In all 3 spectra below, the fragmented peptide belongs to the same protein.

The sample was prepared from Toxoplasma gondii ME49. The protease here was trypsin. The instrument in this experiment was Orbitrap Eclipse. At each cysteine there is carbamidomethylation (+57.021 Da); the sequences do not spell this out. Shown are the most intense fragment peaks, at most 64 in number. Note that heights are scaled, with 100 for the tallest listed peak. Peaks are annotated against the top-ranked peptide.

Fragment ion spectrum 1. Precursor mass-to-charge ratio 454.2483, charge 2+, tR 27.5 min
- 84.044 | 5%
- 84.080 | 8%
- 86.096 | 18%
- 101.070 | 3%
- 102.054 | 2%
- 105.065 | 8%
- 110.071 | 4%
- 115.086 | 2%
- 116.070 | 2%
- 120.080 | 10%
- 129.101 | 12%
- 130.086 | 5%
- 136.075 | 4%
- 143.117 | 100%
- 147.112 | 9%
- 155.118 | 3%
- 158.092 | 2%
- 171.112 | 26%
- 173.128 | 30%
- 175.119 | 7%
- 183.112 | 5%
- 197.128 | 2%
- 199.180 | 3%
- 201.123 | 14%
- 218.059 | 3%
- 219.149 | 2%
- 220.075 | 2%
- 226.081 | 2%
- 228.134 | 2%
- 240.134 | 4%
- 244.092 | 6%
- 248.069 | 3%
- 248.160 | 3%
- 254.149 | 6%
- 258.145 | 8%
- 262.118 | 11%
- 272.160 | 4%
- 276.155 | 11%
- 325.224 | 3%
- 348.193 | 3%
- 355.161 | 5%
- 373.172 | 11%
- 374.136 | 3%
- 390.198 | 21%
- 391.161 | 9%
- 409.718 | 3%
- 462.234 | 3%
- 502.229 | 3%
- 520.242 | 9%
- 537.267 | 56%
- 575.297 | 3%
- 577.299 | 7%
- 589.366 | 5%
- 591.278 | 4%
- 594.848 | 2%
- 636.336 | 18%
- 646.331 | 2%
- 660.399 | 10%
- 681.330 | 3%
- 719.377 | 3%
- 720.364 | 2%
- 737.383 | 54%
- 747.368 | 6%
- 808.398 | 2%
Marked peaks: 147.11: y1 +K, 276.16: y2 +E, 390.20: y3 +N, 537.27: y4 +F, 636.34: y5 +V, 737.38: y6 +T, 171.11: b2 +AV, 272.16: b3 +T, 129.10: y1-H2O, 130.09: y1-NH3, 258.15: y2-H2O, 373.17: y3-NH3, 520.24: y4-NH3, 719.38: y6-H2O, 254.15: b3-H2O, 143.12: a2, 173.13: internal VT-CO, 183.11: internal VT-H2O, 201.12: internal VT, 226.08: internal NE-H2O, 244.09: internal NE, 262.12: internal FN, 348.19: internal TVF, 391.16: internal FNE, 462.23: internal TVFN, 84.04: imm(E-H2O), 84.08: imm(K-NH3), 102.05: imm(E), 120.08: imm(F)
Candidate: AVTVFNEK
ID confidence: almost certain, 99%
Next best: none

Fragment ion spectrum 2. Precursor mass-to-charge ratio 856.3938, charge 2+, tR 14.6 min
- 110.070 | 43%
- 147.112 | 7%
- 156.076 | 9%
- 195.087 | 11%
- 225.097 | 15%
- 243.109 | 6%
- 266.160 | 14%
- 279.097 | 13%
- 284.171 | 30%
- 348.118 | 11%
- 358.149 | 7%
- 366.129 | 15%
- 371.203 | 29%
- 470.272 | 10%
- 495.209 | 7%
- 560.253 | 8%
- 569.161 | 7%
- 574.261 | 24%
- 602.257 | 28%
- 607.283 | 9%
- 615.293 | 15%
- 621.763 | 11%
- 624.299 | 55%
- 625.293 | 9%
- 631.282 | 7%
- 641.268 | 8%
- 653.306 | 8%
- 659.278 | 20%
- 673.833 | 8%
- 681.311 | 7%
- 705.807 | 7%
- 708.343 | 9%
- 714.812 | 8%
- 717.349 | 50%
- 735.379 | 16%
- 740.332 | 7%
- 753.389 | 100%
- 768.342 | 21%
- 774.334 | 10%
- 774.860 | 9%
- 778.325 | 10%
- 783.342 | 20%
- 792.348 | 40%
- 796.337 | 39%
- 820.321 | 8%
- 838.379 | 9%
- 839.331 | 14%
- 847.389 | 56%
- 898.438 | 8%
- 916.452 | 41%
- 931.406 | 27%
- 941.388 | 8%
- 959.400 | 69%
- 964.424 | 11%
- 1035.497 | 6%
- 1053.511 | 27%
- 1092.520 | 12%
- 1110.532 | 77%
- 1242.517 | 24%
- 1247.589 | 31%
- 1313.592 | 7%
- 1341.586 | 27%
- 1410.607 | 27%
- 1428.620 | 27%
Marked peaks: 147.11: y1 +K, 284.17: y2 +H, 371.20: y3 +S, 470.27: y4 +V, 753.39: y7 +PGE, 916.45: y8 +Y, 1053.51: y9 +H, 1110.53: y10 +G, 1247.59: y11 +H, 624.30: y11 2+, 673.83: y12 2+ +V, 717.35: y13 2+ +S, 774.86: y14 2+ +D, 279.10: b2 +YD, 366.13: b3 +S, 602.26: b5 +VH, 659.28: b6 +G, 796.34: b7 +H, 959.40: b8 +Y, 1242.52: b11 +PGE, 621.76: b11 2+, 1341.59: b12 +V, 1428.62: b13 +S, 714.81: b13 2+, 783.34: b14 2+ +H, 266.16: y2-H2O, 735.38: y7-H2O, 898.44: y8-H2O, 1035.50: y9-H2O, 1092.52: y10-H2O, 615.29: y11-H2O 2+, 708.34: y13-H2O 2+, 348.12: b3-H2O, 641.27: b6-H2O, 778.33: b7-H2O, 941.39: b8-H2O, 1410.61: b13-H2O, 705.81: b13-H2O 2+, 774.33: b14-H2O 2+, 574.26: a5, 631.28: a6, 768.34: a7, 931.41: a8, 1313.59: a12, 847.39: precursor-H2O 2+, 195.09: internal HG, 225.10: internal SH, 358.15: internal GHY, 495.21: internal HGHY, 607.28: internal PGEVSH, 110.07: imm(H)
Candidate: YDSVHGHYPGEVSHK
ID confidence: almost certain, 99%
Next best: none

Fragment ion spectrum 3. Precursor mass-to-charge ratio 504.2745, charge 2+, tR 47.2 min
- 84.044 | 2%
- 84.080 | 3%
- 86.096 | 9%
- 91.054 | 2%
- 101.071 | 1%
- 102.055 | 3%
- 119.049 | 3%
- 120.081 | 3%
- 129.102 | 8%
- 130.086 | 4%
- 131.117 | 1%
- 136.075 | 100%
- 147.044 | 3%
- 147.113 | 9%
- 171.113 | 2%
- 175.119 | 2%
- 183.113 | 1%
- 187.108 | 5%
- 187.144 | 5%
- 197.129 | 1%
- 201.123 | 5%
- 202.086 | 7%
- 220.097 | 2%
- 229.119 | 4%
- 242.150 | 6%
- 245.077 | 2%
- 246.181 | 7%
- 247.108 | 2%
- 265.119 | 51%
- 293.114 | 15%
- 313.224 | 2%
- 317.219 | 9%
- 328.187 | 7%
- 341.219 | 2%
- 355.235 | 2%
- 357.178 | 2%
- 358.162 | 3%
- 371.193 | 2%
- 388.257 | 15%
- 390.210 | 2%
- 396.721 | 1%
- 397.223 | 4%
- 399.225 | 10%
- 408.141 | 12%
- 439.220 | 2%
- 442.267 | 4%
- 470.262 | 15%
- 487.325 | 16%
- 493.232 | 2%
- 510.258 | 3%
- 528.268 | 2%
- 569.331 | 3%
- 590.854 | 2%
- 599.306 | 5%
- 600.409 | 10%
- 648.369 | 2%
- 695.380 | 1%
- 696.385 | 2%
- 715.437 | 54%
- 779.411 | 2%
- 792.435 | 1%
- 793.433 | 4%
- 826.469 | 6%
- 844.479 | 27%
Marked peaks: 147.11: y1 +K, 246.18: y2 +V, 317.22: y3 +A, 388.26: y4 +A, 487.33: y5 +V, 600.41: y6 +I, 715.44: y7 +D, 844.48: y8 +E, 293.11: b2 +YE, 408.14: b3 +D, 129.10: y1-H2O, 130.09: y1-NH3, 826.47: y8-H2O, 265.12: a2, 171.11: internal VA, 201.12: internal DI-CO, 229.12: internal DI, 242.15: internal VAA, 245.08: internal ED, 328.19: internal DIV, 341.22: internal VAAV, 355.24: internal IVAA, 358.16: internal EDI, 399.23: internal DIVA, 84.04: imm(E-H2O), 84.08: imm(K-NH3), 86.10: imm(L/I), 102.06: imm(E), 136.08: imm(Y)
Candidate: YEDIVAAVK
ID confidence: almost certain, 99%
Next best: none

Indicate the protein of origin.
Glyceraldehyde-3-phosphate dehydrogenase (GAPDH1, A0A125YJ40).

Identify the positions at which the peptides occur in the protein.
YDSVHGHYPGEVSHK (197-211), AVTVFNEK (221-228), YEDIVAAVK (406-414).

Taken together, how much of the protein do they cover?
Coverage: 32 of 489 residues, 7%.